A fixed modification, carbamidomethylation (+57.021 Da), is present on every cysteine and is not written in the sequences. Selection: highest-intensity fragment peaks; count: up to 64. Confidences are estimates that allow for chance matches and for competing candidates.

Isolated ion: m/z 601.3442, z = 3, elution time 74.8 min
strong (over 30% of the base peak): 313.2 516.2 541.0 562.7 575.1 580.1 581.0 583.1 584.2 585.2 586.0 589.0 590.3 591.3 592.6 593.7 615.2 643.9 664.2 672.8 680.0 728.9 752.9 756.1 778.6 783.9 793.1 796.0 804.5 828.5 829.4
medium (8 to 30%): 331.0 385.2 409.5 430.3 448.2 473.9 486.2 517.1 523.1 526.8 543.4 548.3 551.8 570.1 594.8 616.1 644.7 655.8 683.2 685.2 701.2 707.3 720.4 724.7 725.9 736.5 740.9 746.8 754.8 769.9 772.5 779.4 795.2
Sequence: VFVSAASGAVGQIVGQLAK (0.45); VFVSAASGAVGQLVGQLAK (0.45)
These differ only by I and L, which have the same mass.
Ion assignments under the best match:
828.5 → b18++
793.1 → b17++
778.6 → y17++
516.2 → y5
575.1 → b6
615.2 → y6
728.9 → y16++
643.9 → b14++
701.2 → b8-H2O
486.2 → b5-H2O
685.2 → y15++
517.1 → y5 iso1
331.0 → y3
736.5 → b16++
473.9 → b11++

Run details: enzyme=trypsin. These are CID spectra. Fragments were measured at unit resolution, so match them within 0.5 m/z.